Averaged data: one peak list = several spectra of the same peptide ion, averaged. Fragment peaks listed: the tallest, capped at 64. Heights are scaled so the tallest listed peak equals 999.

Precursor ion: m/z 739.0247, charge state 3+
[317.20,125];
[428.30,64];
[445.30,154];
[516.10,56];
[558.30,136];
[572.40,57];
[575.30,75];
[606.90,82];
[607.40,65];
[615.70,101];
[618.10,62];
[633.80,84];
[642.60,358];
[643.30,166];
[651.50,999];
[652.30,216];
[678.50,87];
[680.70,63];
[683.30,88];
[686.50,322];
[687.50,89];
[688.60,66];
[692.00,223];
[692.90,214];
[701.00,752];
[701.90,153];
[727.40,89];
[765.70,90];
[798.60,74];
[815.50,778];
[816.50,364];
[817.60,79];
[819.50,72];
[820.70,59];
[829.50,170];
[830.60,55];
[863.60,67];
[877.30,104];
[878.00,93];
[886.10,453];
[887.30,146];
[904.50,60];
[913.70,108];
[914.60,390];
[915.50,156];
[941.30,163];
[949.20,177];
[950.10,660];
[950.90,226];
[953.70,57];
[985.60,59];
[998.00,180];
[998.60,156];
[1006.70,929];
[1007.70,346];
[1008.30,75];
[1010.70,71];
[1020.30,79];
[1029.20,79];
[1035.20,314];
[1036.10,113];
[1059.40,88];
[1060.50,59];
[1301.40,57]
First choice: SAC(cam)ATSAHC(cam)IGNAVEQIQLGK [confident]
Modifications: carbamidomethylation on C3 and carbamidomethylation on C9 | Formula: C90H151N29O32S2 | Calculated mass: 2214.0521 Da | Intensity explained: 70% | Protein match: 3-oxoacyl-[acyl-carrier-protein] synthase 1 (fabB, P0A953) | Location: 161-181 | Species: Escherichia coli
Annotation: y3 317.20; y4 445.30; y5 558.30; y6 686.50; y7 815.50; y8 914.60; y9 985.60; y15(2+) 819.50; y17(2+) 913.70; y18(2+) 949.20; y19(2+) 1029.20; b10 1059.40; b12(2+) 615.70; b13 1301.40; b13(2+) 651.50; b14(2+) 701.00; b15(2+) 765.70; b16(2+) 829.50; b17(2+) 886.10; b18(2+) 950.10; b19(2+) 1006.70; b20(2+) 1035.20; y4-NH3 428.30; y7-NH3 798.60; y17-H2O(2+) 904.50; b12-H2O(2+) 606.90; b13-H2O(2+) 642.60; b14-H2O(2+) 692.00; y6 isotope 687.50; y7 isotope 816.50; y8 isotope 915.50; b10 isotope 1060.50

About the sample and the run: Material from Escherichia coli was analysed. For these spectra the fragmentation method was CID. MS2 resolution: low (0.5 m/z tolerance).